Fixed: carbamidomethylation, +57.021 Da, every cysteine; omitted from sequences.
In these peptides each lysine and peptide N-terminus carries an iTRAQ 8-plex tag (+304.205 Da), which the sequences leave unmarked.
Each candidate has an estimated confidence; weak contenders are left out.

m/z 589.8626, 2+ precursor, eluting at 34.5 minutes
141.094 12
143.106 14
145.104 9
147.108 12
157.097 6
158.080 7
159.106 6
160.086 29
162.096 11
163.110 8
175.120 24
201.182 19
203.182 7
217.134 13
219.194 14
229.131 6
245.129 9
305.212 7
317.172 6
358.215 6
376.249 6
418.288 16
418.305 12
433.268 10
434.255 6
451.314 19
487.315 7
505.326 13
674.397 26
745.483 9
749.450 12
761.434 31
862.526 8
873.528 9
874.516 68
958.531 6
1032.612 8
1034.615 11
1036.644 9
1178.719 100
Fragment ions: y1 +R 175.120, y6 674.397, y7 +S 761.434, b2 +LS 505.326, b4 +PF 749.450, b5 +L 862.526, y2-NH3 229.131, b2-H2O 487.315, parent 1178.719, int. PFL 358.215, whole tag 305.212
Peptide: LSPFLAAR 0.99
PTMs: only the fixed ones | Chemical formula: C48[13C]7H91N14[15N]O13 | Calculated monoisotopic mass: 1177.7126 Da | Share of listed intensity explained: 39% | Backbone bonds with an ion: 5 of 7 | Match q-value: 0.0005 | Protein: TBC1 domain family member 24 (Tbc1d24, Q3UUG6) | Precursor neutral mass: 1177.711 Da | Residues the ladder does not order: P3-F4

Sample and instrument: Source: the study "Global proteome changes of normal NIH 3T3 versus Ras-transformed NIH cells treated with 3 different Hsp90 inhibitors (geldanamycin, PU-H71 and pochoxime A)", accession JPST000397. Sample source (organism): Mus musculus. Sample details: material: cultured fibroblast cells; time: 24 h treatment; medium: DMEM with 10% fetal bovine serum; mixed in run: normal NIH-3T3 and Ras-transformed NIH-3T3 cells treated with vehicle (DMSO), geldanamycin, PU-H71 or pochoxime A. The enzyme used for digestion was trypsin. For these measurements the instrument was TripleTOF 5600.